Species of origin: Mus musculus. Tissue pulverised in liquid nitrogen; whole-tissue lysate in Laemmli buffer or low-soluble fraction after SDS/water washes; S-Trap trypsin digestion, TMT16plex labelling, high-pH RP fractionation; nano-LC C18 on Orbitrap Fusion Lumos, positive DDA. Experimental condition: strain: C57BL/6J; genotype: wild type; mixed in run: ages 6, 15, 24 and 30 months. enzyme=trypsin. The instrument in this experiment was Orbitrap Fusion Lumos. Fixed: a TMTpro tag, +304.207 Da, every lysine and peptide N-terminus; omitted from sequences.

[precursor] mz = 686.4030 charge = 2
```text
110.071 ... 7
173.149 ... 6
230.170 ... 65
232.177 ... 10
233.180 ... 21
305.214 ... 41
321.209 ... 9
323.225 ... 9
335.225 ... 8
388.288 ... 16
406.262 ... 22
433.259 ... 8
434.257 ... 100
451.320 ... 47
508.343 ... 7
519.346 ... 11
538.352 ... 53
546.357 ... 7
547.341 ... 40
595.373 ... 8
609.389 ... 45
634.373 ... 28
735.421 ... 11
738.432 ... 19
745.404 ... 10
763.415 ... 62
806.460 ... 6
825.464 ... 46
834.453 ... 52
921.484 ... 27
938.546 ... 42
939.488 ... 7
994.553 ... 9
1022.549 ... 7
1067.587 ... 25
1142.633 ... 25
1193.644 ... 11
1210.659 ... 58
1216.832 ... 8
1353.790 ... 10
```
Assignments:
434.257	b1
763.415	b4
538.352	y2
834.453	b5
451.320	y1
825.464	y5
609.389	y3
938.546	y6
305.214	whole tag
547.341	b2
634.373	b3
921.484	b6
406.262	a1
738.432	y4
735.421	a4
519.346	a2
745.404	b4-H2O
806.460	a5
Top hit: ELSEASK
Estimated confidence: confident
Alternatives: none
Chemical formula: C47[13C]14H104N10[15N]4O20
Calculated monoisotopic mass: 1370.7902 Da
Explained intensity: 66%
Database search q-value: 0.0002
Precursor neutral mass: 1370.791 Da
Residues whose order the peaks leave open: none